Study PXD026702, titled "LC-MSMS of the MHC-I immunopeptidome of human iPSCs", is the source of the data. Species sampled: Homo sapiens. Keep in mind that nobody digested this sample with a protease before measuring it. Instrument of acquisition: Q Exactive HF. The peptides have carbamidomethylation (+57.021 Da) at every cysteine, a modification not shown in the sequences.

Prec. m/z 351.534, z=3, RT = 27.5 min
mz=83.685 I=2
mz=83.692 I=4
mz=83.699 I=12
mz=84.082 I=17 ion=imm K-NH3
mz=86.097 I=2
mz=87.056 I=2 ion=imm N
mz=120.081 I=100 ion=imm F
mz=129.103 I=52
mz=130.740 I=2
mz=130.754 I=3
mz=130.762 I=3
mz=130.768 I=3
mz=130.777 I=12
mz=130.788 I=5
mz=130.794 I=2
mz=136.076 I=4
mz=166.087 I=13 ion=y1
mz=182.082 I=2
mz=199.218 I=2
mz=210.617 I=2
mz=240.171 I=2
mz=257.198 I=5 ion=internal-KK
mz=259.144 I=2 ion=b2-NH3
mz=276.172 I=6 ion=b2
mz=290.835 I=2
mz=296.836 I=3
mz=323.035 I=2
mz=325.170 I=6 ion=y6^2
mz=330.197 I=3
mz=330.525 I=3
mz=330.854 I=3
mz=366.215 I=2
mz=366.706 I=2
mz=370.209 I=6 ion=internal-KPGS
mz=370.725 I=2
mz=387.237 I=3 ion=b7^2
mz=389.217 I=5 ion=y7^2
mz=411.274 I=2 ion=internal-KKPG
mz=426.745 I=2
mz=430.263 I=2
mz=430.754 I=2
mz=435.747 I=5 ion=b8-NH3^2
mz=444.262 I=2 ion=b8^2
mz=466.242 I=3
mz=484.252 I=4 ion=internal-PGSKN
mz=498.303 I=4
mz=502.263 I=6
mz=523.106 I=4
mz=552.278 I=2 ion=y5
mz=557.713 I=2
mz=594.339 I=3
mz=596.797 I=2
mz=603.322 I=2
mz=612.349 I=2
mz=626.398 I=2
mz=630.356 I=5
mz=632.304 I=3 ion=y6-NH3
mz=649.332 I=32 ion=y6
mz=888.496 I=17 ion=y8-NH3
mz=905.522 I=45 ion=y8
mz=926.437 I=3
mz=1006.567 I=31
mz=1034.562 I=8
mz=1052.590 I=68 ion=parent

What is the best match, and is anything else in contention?
FKKPGSKNF (99%)

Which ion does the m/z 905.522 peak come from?
Identity of m/z 905.522: y8 - the last 8 residues (KKPGSKNF), charge 1+.

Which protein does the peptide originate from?
Polypyrimidine tract-binding protein 2 (PTBP2, Q9UKA9), residues 439 to 447 (not unique: other genes encoding it, 2).

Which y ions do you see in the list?
y1, y5, y6, y7 and y8.

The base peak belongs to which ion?
The ion observed at m/z 120.081 is imm F. It represents the immonium ion of phenylalanine.